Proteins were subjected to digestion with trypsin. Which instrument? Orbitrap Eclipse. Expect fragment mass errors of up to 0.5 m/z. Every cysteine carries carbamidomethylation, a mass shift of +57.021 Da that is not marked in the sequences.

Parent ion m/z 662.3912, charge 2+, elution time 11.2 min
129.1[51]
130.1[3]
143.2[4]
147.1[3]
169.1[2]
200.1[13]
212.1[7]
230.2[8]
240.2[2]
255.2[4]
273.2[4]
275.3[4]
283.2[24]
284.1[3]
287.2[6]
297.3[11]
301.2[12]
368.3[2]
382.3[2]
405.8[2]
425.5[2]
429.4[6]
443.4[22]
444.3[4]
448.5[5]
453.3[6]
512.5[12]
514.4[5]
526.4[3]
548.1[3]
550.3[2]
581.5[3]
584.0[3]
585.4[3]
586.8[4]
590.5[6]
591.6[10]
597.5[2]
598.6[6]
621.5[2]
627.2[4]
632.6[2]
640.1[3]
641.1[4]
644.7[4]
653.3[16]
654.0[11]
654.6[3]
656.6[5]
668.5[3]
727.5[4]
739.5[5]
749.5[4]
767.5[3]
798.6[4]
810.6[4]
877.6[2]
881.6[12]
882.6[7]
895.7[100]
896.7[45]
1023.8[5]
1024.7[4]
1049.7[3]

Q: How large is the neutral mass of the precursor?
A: 1322.768 Da [(m/z − 1.00728) × 2].

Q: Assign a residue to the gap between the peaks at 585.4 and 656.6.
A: For a gap of 71.2, the match is alanine (A), with residue mass 71.0.

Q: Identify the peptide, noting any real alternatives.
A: AASAKPAAAAAPAKK
Conf.: confident, 99%

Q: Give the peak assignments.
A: y1-H2O+ (129.1); b2+ (143.2); y1+ (147.1); b3+ (230.2); a4+ (273.2); y2+ (275.3); b4-H2O+ (283.2); b4+ (301.2); y4-H2O+ (425.5); b5+ (429.4); y4+ (443.4); y4+ iso1 (444.3); y11++ (512.5); y5+ (514.4); b6+ (526.4); y6+ (585.4); y13++ (591.6); b7+ (597.5); precursor-H2O++ (653.3); y7+ (656.6); b8+ (668.5); y8+ (727.5); b9+ (739.5); y9+ (798.6); b10+ (810.6); y10-H2O+ (877.6); b11+ (881.6); b11+ iso1 (882.6); y10+ (895.7); y10+ iso1 (896.7); y11+ (1023.8); y11+ iso1 (1024.7); b13+ (1049.7)

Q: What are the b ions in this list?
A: b2, b3, b4, b5, b6, b7, b8, b9, b10, b11 and b13.

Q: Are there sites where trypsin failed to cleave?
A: 1 (after K14).